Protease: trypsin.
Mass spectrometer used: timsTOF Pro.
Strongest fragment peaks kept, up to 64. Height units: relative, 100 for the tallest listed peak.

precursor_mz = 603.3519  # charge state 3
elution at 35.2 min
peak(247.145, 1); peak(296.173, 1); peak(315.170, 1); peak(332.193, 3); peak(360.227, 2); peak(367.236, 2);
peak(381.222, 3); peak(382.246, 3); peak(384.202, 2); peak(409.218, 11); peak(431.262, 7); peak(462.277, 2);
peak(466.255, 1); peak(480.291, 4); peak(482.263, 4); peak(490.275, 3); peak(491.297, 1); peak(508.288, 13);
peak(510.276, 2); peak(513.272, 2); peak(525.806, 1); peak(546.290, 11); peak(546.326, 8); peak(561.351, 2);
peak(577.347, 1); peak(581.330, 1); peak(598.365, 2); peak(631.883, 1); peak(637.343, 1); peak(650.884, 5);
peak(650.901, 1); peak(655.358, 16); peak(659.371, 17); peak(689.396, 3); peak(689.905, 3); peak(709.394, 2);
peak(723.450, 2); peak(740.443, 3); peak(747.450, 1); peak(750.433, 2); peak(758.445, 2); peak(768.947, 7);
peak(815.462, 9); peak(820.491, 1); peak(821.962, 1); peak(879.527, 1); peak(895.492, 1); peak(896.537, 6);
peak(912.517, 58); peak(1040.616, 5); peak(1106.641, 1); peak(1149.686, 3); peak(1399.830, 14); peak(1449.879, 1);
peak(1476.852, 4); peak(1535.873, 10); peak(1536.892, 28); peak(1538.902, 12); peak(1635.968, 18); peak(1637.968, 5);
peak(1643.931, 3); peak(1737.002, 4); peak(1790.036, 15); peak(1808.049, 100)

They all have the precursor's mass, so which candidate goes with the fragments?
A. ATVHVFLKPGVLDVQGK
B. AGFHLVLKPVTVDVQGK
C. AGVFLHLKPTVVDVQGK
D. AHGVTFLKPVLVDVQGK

A; ATVHVFLKPGVLDVQGK.

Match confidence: 99%
Fragment ions:
* 247.15 = int. VF
* 315.17 = y3-NH3
* 332.19 = y3
* 360.23 = int. VFL
* 367.24 = int. PGVL
* 381.22 = a4
* 382.25 = int. KPGV
* 384.20 = int. HVF
* 409.22 = b4
* 431.26 = y4
* 480.29 = a5
* 482.26 = int. PGVLD
* 490.28 = b5-H2O
* 508.29 = b5
* 525.81 = b10^2
* 546.29 = y5
* 577.35 = y11^2
* 581.33 = int. PGVLDV
* 631.88 = b12^2
* 637.34 = b6-H2O
* 650.88 = y12^2
* 655.36 = b6
* 659.37 = y6
* 689.40 = b13^2
* 740.44 = y7-H2O
* 750.43 = b7-H2O
* 758.45 = y7
* 768.95 = y14^2
* 815.46 = y8
* 895.49 = y9-NH3
* 896.54 = b8
* 912.52 = y9
* 1040.62 = y10
* 1149.69 = b11
* 1399.83 = y13
* 1476.85 = b14
* 1536.89 = y14
* 1635.97 = y15
* 1643.93 = b16-H2O
* 1737.00 = y16
* 1808.05 = parent